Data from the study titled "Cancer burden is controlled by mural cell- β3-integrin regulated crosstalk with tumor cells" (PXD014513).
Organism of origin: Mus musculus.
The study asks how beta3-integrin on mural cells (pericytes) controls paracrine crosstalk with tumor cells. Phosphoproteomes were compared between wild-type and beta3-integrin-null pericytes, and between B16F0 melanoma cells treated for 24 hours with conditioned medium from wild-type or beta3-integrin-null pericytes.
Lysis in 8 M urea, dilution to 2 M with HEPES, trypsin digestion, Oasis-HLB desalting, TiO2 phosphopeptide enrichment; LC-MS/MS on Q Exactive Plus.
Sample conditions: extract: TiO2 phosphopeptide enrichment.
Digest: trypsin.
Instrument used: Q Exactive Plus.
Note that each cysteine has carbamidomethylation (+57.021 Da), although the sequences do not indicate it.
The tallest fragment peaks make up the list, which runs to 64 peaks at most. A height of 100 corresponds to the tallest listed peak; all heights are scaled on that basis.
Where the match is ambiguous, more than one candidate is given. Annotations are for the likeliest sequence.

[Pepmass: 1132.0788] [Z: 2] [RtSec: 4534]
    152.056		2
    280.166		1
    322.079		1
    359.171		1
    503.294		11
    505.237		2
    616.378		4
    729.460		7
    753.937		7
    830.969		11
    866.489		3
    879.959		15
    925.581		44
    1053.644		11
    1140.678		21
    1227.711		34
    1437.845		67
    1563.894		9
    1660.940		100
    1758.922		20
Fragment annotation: {"322.079": "internal PGS(ph)", "503.294": "y4", "505.237": "b5", "616.378": "y5", "729.460": "y6", "753.937": "y14-H3PO4²⁺", "830.969": "y16-H3PO4²⁺", "866.489": "y17-H3PO4²⁺", "879.959": "y16²⁺", "925.581": "y8", "1053.644": "y9", "1140.678": "y10", "1227.711": "y11", "1437.845": "y13", "1563.894": "y15-H3PO4", "1660.940": "y16-H3PO4", "1758.922": "y16"}
Peptide matches: {"FAQSAPGS(ph)PLSSQPVLITVQR": "99%"}
Mods: phosphorylation on S8
Formula: C97H160N27O33P
Calculated monoisotopic mass: 2262.1409 Da
Cleavages seen: 9 of 20
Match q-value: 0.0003
Precursor neutral mass: 2262.143 Da
Order taken from the database: F1-A5, P6-S8, P9-L10, P14-V15, T18-R21